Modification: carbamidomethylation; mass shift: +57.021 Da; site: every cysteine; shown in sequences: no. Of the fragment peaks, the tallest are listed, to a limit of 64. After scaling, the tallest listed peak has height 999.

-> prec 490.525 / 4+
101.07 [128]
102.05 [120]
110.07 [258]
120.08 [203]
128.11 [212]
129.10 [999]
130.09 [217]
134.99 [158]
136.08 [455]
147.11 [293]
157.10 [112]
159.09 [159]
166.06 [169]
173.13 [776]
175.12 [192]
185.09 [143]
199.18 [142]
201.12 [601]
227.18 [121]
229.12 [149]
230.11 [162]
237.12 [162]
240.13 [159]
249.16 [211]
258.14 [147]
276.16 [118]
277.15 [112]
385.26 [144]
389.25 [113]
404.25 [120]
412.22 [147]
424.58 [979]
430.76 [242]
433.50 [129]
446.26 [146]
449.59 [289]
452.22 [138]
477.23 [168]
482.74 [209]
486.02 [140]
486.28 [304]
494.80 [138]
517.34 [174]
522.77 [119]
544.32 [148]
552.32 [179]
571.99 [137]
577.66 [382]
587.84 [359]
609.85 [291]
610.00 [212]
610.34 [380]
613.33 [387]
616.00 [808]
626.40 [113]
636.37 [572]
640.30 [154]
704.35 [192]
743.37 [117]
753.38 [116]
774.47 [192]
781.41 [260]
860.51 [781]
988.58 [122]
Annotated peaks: 147.11 [y1 +K] | 276.16 [y2 +E] | 404.25 [y3 +K] | 517.34 [y4 +L] | 774.47 [y6 +EK] | 494.80 [y8++ +TI] | 552.32 [y9++ +D] | 449.59 [y11+++ +DK] | 577.66 [y14+++ +LRD] | 433.50 [y14++++] | 616.00 [y15+++ +D] | 229.12 [b2 +LD] | 613.33 [b5 +LRD] | 129.10 [y1-H2O] | 130.09 [y1-NH3] | 258.14 [y2-H2O] | 201.12 [a2] | 486.02 [prec-H2O++++] | 102.05 [immonium E]
Likeliest peptide: LDLRDDKDTIEKLKEK (confidence 0.99)
Theoretical neutral mass: 1958.0684 Da; Share of listed intensity explained: 34%; Order taken from the database: L3-D5, D6-K7, T9-I10, E11-K12

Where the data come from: Source species: Homo sapiens. The protease used was trypsin. Ions fragmented via HCD.